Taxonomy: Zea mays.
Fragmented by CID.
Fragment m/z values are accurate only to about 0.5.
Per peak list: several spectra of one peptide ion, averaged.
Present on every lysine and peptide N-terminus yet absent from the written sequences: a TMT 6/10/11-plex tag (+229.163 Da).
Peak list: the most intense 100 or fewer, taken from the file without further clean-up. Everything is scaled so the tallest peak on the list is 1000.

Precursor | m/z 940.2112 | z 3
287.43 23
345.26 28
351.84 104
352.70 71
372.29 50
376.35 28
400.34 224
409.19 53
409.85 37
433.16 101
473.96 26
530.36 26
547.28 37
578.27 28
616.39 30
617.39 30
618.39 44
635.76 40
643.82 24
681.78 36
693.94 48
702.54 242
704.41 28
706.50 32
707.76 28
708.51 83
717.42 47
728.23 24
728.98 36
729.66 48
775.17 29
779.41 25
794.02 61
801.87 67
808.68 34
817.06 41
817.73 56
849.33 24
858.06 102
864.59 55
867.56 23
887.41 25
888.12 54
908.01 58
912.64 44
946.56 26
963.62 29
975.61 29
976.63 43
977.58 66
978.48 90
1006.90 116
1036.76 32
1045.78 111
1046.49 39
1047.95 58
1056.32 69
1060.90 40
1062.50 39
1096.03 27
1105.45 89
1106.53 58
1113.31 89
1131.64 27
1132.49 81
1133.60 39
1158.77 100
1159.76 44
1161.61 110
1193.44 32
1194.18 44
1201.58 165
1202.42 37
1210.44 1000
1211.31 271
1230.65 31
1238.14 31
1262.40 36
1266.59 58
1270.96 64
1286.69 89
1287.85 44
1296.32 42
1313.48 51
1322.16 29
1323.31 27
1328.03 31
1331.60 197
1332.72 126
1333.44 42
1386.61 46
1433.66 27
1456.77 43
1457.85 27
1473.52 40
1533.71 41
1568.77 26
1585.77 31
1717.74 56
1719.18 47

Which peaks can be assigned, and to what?
ion	m/z
y1	376.35
y2	433.16
y4	702.54
y4++	351.84
y6	946.56
y7	1045.78
y8	1158.77
y9	1286.69
y11++	728.98
y15++	978.48
y16++	1006.90
y17++	1056.32
y18++	1113.31
y19++	1161.61
y20++	1210.44
b1	287.43
b2	400.34
b5	708.51
b7	864.59
b8	977.58
a2	372.29
y20-H2O++ or y20-NH3++	1201.58
y8 iso1	1159.76
y9 iso1	1287.85

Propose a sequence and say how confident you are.
1. GLPPNVGLQQEAVQLVEDIRGK [99%]

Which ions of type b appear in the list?
b1, b2, b5, b7 and b8.